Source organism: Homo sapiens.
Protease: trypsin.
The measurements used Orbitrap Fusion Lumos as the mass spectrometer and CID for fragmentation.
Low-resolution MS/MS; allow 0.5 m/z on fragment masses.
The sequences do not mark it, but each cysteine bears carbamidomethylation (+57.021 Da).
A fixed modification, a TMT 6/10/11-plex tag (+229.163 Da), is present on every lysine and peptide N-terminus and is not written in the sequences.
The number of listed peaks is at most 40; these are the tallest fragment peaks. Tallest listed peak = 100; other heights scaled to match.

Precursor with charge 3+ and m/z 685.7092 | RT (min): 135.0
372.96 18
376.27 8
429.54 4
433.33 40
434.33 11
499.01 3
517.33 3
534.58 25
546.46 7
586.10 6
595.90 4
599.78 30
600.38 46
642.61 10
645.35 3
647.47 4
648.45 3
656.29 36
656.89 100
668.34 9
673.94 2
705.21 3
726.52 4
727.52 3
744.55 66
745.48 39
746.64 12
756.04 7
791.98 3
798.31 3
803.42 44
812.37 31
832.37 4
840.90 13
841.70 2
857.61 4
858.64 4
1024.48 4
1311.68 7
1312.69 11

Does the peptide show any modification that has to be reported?
None to report.

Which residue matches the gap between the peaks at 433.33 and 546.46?
Delta = 113.13; match: leucine or isoleucine (L/I) (residue mass 113.08).

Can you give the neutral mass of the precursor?
The expression (m/z − 1.00728) × 3 evaluates to 2054.106 Da.

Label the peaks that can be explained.
744.55 is y5; 433.33 is y2; 745.48 is y5 M+1; 656.29 is b10^2; 812.37 is b13^2; 599.78 is b9^2; 534.58 is b8^2; 372.96 is y5^2; 840.90 is b14^2; 376.27 is y1; 546.46 is y3; 1311.68 is b10; 857.61 is y6; 647.47 is y4; 726.52 is y5-18; 429.54 is y6^2; 499.01 is b7^2

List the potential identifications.
GHGEWAEAMLPTLGK - 99%

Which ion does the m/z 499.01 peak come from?
The signal at m/z 499.01 corresponds to b7^2, namely the first 7 residues (GHGEWAE), charge 2+.

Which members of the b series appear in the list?
b7, b8, b9, b10, b13 and b14.